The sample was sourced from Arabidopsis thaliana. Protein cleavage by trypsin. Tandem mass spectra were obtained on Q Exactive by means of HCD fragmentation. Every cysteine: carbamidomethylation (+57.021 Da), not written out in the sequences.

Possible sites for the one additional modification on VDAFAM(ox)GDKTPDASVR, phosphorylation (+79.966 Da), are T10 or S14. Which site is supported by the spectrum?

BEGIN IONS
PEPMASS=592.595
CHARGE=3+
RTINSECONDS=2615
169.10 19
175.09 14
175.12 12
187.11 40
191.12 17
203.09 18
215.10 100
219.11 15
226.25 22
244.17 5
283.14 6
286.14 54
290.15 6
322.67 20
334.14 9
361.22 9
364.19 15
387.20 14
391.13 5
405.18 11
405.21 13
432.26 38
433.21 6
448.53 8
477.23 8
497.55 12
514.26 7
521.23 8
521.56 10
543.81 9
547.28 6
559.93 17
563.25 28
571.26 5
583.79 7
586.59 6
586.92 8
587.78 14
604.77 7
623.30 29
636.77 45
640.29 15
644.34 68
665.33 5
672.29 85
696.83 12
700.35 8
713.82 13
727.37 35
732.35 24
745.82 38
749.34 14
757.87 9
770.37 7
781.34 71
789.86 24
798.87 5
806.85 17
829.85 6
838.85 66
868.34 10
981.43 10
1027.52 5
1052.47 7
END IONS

On the basis of y6^2 at 322.67, y4 at 432.26 and y6 at 644.34, the site that fits is T10, not S14. The location is T10: VDAFAM(ox)GDKT(ph)PDASVR.

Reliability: high
Peak annotations: 175.12 is y1 | 187.11 is a2 | 191.12 is internal-AF-CO | 215.10 is b2 | 219.11 is internal-AF | 286.14 is b3 | 290.15 is internal-AFA | 322.67 is y6^2 | 334.14 is internal-DAF | 361.22 is y3 | 364.19 is y7-H3PO4^2 | 391.13 is internal-AM(ox)GD | 405.18 is internal-DAFA | 405.21 is a4 | 432.26 is y4 | 433.21 is b4 | 477.23 is y8^2 | 497.55 is y13^3 | 514.26 is y10-H3PO4^2 | 521.23 is y14^3 | 521.56 is y14^3+i | 547.28 is y5 | 559.93 is precursor-H3PO4^3 | 563.25 is y10^2 | 571.26 is precursor-CH4SO^3 | 586.59 is precursor-H2O^3 | 586.92 is precursor-NH3^3 | 587.78 is y11-H3PO4^2 | 604.77 is y11-CH4SO^2 | 623.30 is y12-H3PO4^2 | 636.77 is y11^2 | 640.29 is y12-CH4SO^2 | 644.34 is y6 | 672.29 is y12^2 | 696.83 is y13-H3PO4^2 | 713.82 is y13-CH4SO^2 | 727.37 is y7-H3PO4 | 732.35 is y14-H3PO4^2 | 745.82 is y13^2 | 749.34 is y14-CH4SO^2 | 781.34 is y14^2 | 789.86 is y15-H3PO4^2 | 806.85 is y15-CH4SO^2 | 829.85 is y15-H2O^2 | 838.85 is y15^2 | 1027.52 is y10-H3PO4